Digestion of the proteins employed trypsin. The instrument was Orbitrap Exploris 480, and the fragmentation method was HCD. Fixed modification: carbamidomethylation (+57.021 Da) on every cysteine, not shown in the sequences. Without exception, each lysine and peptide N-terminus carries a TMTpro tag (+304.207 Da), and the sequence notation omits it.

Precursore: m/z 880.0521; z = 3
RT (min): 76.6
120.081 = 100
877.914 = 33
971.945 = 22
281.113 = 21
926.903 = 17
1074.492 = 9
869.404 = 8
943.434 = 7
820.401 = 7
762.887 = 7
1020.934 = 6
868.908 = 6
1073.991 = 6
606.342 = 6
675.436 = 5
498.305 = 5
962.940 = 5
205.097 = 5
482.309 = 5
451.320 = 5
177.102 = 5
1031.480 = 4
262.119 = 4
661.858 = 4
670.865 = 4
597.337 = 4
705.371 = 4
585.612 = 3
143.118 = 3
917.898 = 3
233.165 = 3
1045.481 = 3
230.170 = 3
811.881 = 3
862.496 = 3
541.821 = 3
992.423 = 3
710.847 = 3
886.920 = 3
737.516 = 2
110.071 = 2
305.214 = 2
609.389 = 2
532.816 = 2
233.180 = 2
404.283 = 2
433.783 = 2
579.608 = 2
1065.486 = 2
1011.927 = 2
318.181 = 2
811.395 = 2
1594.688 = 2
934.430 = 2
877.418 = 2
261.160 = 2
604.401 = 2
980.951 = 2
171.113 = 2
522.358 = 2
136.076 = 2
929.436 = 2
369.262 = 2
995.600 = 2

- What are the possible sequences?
  - KEES[Phospho]EESDDDMGFGLFD, probability 90%
- KEESEES[Phospho]DDDMGFGLFD, probability 5%
The doubt is over which residue is modified.

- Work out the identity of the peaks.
  120.081 -> F immonium | 877.914 -> b10-98^2+ | 971.945 -> b12-98^2+ | 281.113 -> y2 | 926.903 -> b10^2+ | 1074.492 -> b14-98^2+ 13C | 943.434 -> b11-98^2+ | 820.401 -> b9-98^2+ | 762.887 -> b8-98^2+ | 1020.934 -> b12^2+ | 1073.991 -> b14-98^2+ | 498.305 -> b3^2+ | 205.097 -> int GF | 177.102 -> int GF-28 | 262.119 -> int GFG | 661.858 -> b6-98^2+ | 597.337 -> b5-98^2+ | 705.371 -> b7-98^2+ | 143.118 -> int GL-28 | 917.898 -> b10-18^2+ | 233.165 -> int LF-28 | 1045.481 -> b13-98^2+ | 811.881 -> b8^2+ | 992.423 -> b11^2+ | 710.847 -> b6^2+ | 737.516 -> b1 | 305.214 -> intact tag | 532.816 -> b4-98^2+ | 433.783 -> b2^2+ | 1011.927 -> b12-18^2+ | 318.181 -> int FGL | 261.160 -> int LF | 171.113 -> int GL | 369.262 -> b1^2+ | 995.600 -> b3

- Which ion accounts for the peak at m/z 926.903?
  That's b10^2+ at m/z 926.903, in other words the first 10 residues (KEESEESDDD), charge 2+.

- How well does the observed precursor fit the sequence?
  The calculated m/z equals 880.0515; accordingly, the error equals +0.7 ppm.